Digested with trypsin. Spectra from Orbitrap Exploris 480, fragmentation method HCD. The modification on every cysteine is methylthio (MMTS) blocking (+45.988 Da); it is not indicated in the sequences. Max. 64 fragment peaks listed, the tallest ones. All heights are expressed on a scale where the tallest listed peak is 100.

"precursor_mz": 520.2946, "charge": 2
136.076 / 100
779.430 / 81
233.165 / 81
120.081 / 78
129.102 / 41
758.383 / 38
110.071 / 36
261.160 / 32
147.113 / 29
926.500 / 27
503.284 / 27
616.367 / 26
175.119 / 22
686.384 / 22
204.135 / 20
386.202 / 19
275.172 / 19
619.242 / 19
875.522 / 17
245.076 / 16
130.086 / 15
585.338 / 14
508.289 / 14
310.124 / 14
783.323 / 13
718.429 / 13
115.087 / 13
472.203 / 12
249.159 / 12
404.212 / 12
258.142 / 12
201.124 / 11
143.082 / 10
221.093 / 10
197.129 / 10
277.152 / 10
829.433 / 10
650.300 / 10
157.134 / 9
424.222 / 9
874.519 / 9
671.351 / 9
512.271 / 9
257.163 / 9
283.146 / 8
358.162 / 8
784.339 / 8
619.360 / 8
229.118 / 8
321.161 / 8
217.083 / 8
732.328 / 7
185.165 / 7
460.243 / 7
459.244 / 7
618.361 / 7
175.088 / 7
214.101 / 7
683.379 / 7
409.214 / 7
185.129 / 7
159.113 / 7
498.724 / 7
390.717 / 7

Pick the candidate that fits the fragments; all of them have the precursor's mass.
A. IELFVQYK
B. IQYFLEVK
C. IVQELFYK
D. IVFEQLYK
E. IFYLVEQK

Answer: E
Matched b and y ion counts: 3 for A, 2 for B, 2 for C, 2 for D and 9 for E.

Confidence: very high
Ion assignments: y1 = 147.113; y2 = 275.172; y3 = 404.212; y4 = 503.284; y5 = 616.367; y6 = 779.430; y7 = 926.500; b2 = 261.160; b3 = 424.222; y1-H2O = 129.102; y1-NH3 = 130.086; y2-H2O = 257.163; y2-NH3 = 258.142; y3-H2O = 386.202; b5-H2O = 618.361; a2 = 233.165; internal VE-CO = 201.124; internal VE = 229.118; internal YL-CO = 249.159; internal YL = 277.152; imm F = 120.081; imm Y = 136.076